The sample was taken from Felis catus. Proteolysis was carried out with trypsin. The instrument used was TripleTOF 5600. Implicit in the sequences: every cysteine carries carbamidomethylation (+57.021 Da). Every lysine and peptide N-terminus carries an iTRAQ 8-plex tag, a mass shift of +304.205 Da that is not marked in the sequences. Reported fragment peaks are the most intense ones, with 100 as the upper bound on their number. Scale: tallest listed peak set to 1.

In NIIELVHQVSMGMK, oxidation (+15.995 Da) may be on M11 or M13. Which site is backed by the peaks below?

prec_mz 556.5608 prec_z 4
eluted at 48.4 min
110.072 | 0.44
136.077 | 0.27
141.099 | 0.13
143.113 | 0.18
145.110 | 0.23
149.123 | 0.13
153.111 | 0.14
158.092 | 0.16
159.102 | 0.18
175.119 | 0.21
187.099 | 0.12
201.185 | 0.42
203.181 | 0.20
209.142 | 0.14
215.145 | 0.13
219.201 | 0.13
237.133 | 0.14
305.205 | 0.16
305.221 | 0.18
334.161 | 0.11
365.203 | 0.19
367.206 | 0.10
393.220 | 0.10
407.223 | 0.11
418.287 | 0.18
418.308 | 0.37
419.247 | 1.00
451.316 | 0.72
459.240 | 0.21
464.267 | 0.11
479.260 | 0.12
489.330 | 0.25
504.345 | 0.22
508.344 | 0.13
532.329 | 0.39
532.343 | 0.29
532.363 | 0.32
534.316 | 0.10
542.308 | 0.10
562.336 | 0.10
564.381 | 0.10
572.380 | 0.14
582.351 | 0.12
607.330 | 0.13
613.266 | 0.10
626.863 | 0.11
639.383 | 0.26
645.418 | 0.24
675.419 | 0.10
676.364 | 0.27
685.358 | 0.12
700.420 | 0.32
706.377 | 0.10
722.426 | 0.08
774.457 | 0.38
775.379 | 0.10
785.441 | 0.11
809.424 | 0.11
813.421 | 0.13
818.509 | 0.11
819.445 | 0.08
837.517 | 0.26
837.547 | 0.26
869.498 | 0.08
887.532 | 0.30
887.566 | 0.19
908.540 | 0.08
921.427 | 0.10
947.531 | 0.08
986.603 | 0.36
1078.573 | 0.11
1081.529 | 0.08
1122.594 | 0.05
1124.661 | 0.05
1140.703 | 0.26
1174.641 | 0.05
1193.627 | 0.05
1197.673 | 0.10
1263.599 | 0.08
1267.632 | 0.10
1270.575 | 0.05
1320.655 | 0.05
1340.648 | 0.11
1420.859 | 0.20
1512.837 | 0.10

M11 accounts for y2 at 582.351 and y3 at 639.383, which M13 cannot do. M11 carries the modification: NIIELVHQVSM(+15.99)GMK.

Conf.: secure, 99%
Peak assignments: 110.07: H immonium | 419.25: b1 | 451.32: y1 | 504.35: a2 | 532.34: b2 | 562.34: b7^2 | 582.35: y2 | 639.38: y3 | 645.42: b3 | 774.46: b4 | 887.57: b5 | 986.60: b6